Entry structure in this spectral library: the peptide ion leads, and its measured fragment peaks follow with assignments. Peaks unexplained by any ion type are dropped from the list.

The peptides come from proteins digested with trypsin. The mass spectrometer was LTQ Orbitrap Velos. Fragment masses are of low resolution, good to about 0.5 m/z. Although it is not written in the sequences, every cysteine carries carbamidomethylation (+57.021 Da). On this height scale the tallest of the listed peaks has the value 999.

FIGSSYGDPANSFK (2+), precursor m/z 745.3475
233.09 200 a2; 543.30 182 y10^2; 615.41 225 y12^2; 637.31 233 b6-H2O; 655.27 255 b6
663.32 919 y6; 664.35 342 y6+i; 712.42 137 b7; 778.27 226 y7; 827.33 446 b8
828.29 211 b8+i; 835.34 999 y8; 836.34 403 y8+i; 998.39 548 y9; 999.37 302 y9+i
1085.36 402 y10; 1086.42 245 y10+i; 1229.45 826 y12; 1230.44 486 y12+i
Estimated confidence: very high

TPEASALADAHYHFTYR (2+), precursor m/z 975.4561
439.25 147 y3; 539.25 140 b6-H2O; 586.28 344 y4; 587.30 86 y4+i; 652.34 161 b7-H2O
670.45 139 b7; 723.37 805 y5; 724.35 370 y5+i; 812.04 384 y14^2; 856.37 387 b9
857.46 196 b9+i; 886.39 529 y6; 887.45 252 y6+i; 925.11 143 y16^2; 927.36 115 b10
966.31 330 parent-H2O^2; 1023.45 555 y7; 1024.44 357 y7+i; 1064.51 208 b11; 1065.39 128 b11+i
1094.48 999 y8; 1095.50 631 y8+i; 1209.47 672 y9; 1210.52 429 y9+i; 1227.65 355 b12
1228.54 186 b12+i; 1280.57 617 y10; 1281.56 472 y10+i; 1364.57 163 b13; 1365.63 101 b13+i
1393.62 321 y11; 1394.62 227 y11+i; 1464.74 105 y12; 1465.69 105 y12+i; 1511.71 98 b14
1512.69 81 b14+i; 1551.68 122 y13; 1552.73 79 y13+i
Estimated confidence: very high

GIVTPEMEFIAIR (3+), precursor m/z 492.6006
171.08 135 b2; 175.04 103 y1; 270.16 153 b3; 288.16 348 y2; 310.29 329 y5^2
359.22 999 y3; 360.26 126 y3+i; 371.24 476 b4; 372.19 88 b4+i; 429.37 219 b8^2
440.27 130 y7^2 or a5; 472.34 680 y4; 473.29 174 y4+i; 502.61 131 b9^2; 553.42 928 y9^2
559.45 620 b10^2; 594.97 479 b11^2; 597.31 129 b6; 603.94 524 y10^2; 619.45 539 y5
620.47 139 y5+i; 651.64 215 b12^2; 653.47 990 y11^2; 728.35 110 b7; 748.41 101 y6
857.41 248 b8; 858.32 103 b8+i; 1004.44 171 b9
Estimated confidence: very high

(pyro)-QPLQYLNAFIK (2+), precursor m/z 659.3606
242.17 156 y2-H2O; 260.26 104 y2; 407.31 277 y3; 408.31 45 y3+i; 450.25 352 b4
451.21 90 b4+i; 478.36 300 y4; 479.44 55 y4+i; 498.91 140 y8^2; 555.52 377 y9^2
585.36 67 a5; 592.40 714 y5; 593.39 200 y5+i; 596.37 57 b5-NH3; 613.34 999 b5
614.37 232 b5+i; 650.67 88 parent-H2O^2; 688.55 68 y6-NH3; 705.44 955 y6; 706.50 284 y6+i
726.37 479 b6; 727.42 140 b6+i; 840.44 109 b7; 851.56 45 y7-NH3; 868.50 759 y7
869.54 265 y7+i; 911.51 362 b8; 912.50 152 b8+i; 996.59 55 y8; 1058.43 270 b9
1059.51 123 b9+i; 1171.57 405 b10; 1172.58 221 b10+i
Estimated confidence: very high